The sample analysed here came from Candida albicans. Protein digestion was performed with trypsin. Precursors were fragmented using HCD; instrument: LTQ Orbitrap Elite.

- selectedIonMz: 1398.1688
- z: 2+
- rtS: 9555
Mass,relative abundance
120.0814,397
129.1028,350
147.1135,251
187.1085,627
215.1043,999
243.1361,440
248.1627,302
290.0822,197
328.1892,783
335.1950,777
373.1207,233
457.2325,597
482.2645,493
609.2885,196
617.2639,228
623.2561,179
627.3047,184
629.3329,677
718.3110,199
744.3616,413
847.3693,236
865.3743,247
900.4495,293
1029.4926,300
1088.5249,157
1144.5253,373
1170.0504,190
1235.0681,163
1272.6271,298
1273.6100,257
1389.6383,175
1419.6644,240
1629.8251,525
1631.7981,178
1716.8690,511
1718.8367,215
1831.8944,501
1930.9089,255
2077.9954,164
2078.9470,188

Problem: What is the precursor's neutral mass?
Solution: 2794.323 Da, obtained as 2 × (m/z − 1.00728).

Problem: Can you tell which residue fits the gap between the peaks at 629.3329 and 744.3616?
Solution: Taking the difference yields 115.0287, in agreement with aspartate (D), residue mass 115.0269.

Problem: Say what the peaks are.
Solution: 120.0814 = imm F, 129.1028 = y1-H2O, 147.1135 = y1, 187.1085 = a2, 215.1043 = b2, 243.1361 = int IE, 248.1627 = y2, 290.0822 = int EC[Carbamidomethyl], 328.1892 = b3, 335.1950 = y3, 457.2325 = b4, 482.2645 = y4, 617.2639 = b5, 629.3329 = y5, 718.3110 = b6, 744.3616 = y6, 847.3693 = b7-H2O, 865.3743 = b7, 900.4495 = y8, 1029.4926 = y9, 1144.5253 = y10, 1170.0504 = y20++, 1272.6271 = y11, 1389.6383 = parent-NH3++, 1629.8251 = y14, 1716.8690 = y15, 1831.8944 = y16

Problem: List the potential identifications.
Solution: DVIEC[Carbamidomethyl]TFVDSPLFKDEGVDFFSTK [0.99]

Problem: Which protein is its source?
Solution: Malate dehydrogenase (MDH1-1, Q5AMP4), residues 262 to 285.

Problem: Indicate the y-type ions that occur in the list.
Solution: y1, y2, y3, y4, y5, y6, y8, y9, y10, y11, y14, y15, y16 and y20.

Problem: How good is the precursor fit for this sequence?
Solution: The mass error is +6.5 ppm, as the calculated m/z is 1398.1597.